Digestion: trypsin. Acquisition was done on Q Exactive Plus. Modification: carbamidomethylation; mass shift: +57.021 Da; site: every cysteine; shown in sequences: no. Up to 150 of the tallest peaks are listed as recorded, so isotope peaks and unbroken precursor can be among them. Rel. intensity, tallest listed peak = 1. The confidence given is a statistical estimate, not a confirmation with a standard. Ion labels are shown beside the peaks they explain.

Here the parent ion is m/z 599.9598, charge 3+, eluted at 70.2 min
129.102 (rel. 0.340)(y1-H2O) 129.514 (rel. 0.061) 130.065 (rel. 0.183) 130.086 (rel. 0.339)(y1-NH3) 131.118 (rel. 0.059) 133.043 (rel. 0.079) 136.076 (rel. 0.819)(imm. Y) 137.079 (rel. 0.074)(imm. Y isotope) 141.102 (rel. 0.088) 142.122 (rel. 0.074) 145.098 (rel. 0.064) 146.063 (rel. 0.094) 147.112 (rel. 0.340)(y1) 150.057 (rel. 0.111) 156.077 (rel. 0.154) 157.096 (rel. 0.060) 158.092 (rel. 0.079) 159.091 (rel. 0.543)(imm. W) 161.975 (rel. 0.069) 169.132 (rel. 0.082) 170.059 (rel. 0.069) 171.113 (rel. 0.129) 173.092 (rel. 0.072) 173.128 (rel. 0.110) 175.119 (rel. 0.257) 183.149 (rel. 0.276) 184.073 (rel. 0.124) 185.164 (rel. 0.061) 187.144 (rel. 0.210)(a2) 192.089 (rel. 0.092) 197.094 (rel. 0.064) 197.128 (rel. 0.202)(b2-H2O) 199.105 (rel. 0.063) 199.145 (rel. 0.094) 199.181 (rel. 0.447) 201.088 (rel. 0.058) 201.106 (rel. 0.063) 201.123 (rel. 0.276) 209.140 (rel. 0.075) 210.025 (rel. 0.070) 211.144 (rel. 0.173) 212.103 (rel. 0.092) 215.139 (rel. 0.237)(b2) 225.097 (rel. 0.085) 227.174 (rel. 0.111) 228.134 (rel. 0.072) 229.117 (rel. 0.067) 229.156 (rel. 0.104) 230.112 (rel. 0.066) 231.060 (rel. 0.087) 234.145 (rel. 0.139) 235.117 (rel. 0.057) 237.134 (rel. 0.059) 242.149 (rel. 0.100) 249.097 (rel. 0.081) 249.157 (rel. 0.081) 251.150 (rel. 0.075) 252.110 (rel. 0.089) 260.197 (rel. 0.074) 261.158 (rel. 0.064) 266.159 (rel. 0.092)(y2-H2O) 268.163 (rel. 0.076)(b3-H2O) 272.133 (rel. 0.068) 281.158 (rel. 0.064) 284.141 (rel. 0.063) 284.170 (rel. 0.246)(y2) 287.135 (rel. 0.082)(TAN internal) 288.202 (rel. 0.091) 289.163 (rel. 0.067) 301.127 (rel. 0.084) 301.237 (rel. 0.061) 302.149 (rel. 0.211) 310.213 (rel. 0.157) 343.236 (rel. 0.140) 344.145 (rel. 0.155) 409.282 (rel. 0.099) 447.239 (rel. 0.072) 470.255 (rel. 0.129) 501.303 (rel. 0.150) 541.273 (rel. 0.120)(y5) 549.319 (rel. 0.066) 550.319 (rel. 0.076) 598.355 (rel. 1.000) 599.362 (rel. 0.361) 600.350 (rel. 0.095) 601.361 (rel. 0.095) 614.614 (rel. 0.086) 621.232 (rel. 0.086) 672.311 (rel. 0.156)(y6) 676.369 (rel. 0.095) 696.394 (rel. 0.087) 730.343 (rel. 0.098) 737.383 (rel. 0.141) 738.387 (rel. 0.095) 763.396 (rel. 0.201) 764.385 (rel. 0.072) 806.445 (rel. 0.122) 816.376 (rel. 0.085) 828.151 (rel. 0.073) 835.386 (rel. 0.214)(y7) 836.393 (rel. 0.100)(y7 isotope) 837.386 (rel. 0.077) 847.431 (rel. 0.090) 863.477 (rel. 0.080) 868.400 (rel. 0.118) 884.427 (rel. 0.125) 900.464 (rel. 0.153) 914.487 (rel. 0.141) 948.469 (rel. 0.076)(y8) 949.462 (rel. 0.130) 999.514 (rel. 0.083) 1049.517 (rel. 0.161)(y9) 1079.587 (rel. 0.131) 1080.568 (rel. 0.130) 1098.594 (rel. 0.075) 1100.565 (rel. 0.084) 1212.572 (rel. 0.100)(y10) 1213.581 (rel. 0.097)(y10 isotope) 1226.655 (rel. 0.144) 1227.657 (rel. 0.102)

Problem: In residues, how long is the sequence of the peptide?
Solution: 15 residues long.

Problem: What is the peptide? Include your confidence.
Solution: ITANWYTIYMAADHK - 99%

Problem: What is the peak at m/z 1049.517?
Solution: Peak m/z 1049.517 -> y9: the last 9 residues (TIYMAADHK), charge 1+.

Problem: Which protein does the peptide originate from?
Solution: Lipocalin/cytosolic fatty-acid binding domain-containing protein (JEQ12_019609, A0A835ZQH8), residues 1090 to 1104 (other genes whose proteins hold it: 1).